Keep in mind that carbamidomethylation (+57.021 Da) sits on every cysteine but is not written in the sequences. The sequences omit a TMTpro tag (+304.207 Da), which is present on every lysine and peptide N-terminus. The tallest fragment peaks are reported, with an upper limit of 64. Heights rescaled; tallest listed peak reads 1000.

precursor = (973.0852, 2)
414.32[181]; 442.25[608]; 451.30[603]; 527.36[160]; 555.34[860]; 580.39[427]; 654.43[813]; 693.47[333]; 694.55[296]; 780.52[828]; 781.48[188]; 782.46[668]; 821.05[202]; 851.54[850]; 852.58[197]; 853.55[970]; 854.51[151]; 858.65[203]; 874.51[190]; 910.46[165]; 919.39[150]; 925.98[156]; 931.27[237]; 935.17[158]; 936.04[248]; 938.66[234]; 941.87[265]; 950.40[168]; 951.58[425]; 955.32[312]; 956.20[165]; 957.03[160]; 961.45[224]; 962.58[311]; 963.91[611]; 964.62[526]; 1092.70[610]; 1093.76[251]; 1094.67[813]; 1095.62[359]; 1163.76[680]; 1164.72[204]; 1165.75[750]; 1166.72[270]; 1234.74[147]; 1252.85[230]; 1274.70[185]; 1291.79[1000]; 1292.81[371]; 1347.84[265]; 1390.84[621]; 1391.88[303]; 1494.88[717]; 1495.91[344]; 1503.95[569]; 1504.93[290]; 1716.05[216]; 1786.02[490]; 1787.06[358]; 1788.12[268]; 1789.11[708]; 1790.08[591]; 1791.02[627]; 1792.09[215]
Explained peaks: 451.30 y1+, 580.39 y2+, 693.47 y3+, 780.52 y4+, 851.54 y5+, 1092.70 y7+, 1163.76 y8+, 1291.79 y9+, 1390.84 y10+, 1503.95 y11+, 442.25 b1+, 555.34 b2+, 654.43 b3+, 782.46 b4+, 853.55 b5+, 1094.67 b7+, 1165.75 b8+, 1252.85 b9+, 1494.88 b11+, 1274.70 y9-NH3+, 1234.74 b9-H2O+, 1347.84 b10-H2O+, 414.32 a1+, 527.36 a2+, 938.66 a6+, 963.91 parent-H2O++, 781.48 y4+ 13C, 852.58 y5+ 13C, 854.51 b5+ 13C, 1093.76 y7+ 13C, 1095.62 b7+ 13C, 1164.72 y8+ 13C, 1166.72 b8+ 13C, 1292.81 y9+ 13C, 1391.88 y10+ 13C, 1495.91 b11+ 13C, 1504.93 y11+ 13C
Potential peptides: {"HLVQALQASLEK": 0.99}
Elemental formula: C75[13C]14H151N19[15N]4O24
Monoisotopic mass: 1944.1653 Da
Precursor error: -4.9 ppm
Intensity explained: 69%
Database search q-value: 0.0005
Protein match: Golgin subfamily A member 3 (GOLGA3, Q08378)
Residues: 1172-1183
Protein's organism: Homo sapiens
Order taken from the database: L6-Q7

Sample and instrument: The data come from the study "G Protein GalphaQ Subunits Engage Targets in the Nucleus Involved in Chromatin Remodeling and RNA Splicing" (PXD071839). Material from Homo sapiens was analysed. The sample: strain: HEK293A; material: cells; extract: streptavidin pulldown of biotinylated proteins; multiplexed conditions: Galphaq(Q209L)-TurboID, Galphaq(wild type)-TurboID, TurboID-CaaX control. Protease for the digest: trypsin. The instrument in this experiment was Orbitrap Fusion; ions were fragmented by CID. Expect fragment mass errors of up to 0.5 m/z.